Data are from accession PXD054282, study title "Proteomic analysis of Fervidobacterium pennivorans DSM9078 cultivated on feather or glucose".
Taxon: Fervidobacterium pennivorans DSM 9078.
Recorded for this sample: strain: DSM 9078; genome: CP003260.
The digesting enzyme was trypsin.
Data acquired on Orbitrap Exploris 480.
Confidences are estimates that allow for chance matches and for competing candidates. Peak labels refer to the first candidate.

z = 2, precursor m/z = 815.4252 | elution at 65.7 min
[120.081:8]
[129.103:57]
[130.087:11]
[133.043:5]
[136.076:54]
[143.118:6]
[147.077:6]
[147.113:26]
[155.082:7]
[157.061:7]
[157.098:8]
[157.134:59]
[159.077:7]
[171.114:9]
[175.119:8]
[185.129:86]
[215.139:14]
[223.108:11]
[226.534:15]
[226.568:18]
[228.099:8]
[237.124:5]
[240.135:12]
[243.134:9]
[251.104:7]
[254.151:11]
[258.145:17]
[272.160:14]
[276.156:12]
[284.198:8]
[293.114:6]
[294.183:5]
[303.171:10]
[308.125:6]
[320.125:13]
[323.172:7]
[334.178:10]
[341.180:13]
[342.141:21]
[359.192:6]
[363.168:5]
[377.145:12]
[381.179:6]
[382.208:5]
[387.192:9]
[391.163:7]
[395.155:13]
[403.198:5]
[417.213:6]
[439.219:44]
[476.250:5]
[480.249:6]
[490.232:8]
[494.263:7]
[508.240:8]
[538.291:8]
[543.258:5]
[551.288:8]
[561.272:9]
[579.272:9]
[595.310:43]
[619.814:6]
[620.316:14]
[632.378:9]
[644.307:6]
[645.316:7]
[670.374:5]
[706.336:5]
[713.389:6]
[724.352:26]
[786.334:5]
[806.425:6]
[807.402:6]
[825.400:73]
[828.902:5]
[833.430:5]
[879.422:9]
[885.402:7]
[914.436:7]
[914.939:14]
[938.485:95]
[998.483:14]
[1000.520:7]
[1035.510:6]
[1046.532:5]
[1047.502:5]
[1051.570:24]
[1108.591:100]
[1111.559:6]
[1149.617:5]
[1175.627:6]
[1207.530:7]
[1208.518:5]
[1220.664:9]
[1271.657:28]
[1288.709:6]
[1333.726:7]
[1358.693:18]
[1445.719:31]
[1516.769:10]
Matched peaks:
129.103 y1-H2O+
130.087 y1-NH3+
136.076 imm(Y)
143.118 GI-CO internal
147.113 y1+
157.098 GV internal
157.134 a2+
159.077 AS internal
171.114 GI internal
185.129 b2+
215.139 IT internal
223.108 SY-CO internal
251.104 SY internal
254.151 b3-H2O+
258.145 y2-H2O+
272.160 b3+
276.156 y2+
284.198 GII internal
293.114 YE internal
308.125 SYG internal
334.178 YGI internal
341.180 b4-H2O+
359.192 b4+
395.155 SSYG internal
439.219 y3+
538.291 y4+
561.272 b6-H2O+
579.272 b6+
595.310 y5+
706.336 y6-H2O+
724.352 y6+
806.425 precursor-H2O++
825.400 y7+
938.485 y8+
1051.570 y9+
1108.591 y10+
1271.657 y11+
1358.693 y12+
1445.719 y13+
1516.769 y14+
Proposed peptides:
  IASSYGIITEGVYEK (99%)
Chemical formula: C74H116N16O25
Calculated mass: 1628.8298 Da
Error: +3.7 ppm
Share of listed intensity explained: 68%
Bonds covered: 14 of 14
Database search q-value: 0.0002
Observed mass: 1628.836 Da